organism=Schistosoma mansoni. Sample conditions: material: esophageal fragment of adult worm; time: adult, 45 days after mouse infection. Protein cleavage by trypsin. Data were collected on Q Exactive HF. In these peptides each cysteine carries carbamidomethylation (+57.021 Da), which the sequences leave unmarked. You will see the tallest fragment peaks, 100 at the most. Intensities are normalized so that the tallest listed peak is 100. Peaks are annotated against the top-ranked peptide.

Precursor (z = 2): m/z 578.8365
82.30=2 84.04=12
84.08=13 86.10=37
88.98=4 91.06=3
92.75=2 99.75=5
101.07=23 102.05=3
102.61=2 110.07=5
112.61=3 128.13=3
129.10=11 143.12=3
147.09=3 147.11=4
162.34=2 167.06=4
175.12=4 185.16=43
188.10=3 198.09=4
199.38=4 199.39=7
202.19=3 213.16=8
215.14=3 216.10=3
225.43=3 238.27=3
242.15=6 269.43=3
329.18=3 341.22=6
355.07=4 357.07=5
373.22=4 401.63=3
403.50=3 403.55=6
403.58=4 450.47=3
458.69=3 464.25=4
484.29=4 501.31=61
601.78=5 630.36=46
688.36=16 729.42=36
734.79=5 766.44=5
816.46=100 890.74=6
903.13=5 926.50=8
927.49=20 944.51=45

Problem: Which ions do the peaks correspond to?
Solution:
y1 147.11
y4 501.31
y5 630.36
y6 729.42
y7 816.46
y8 944.51
b2 213.16
b3 341.22
y1-H2O 129.10
y4-NH3 484.29
y8-H2O 926.50
y8-NH3 927.49
y8-NH3 2+ 464.25
a2 185.16
internal-QS-CO 188.10
internal-QS-H2O 198.09
internal-QS 216.10
internal-LQ 242.15
internal-LQS 329.18
Imm-E-H2O 84.04
Imm-K-NH3 84.08
Imm-L/I 86.10
Imm-Q 101.07
Imm-E 102.05

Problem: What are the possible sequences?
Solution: VLQSVEPTRK, secure, 99%

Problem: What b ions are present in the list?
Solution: b2 and b3.

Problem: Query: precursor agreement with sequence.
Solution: Calculated m/z: 578.8379; error: -2.4 ppm.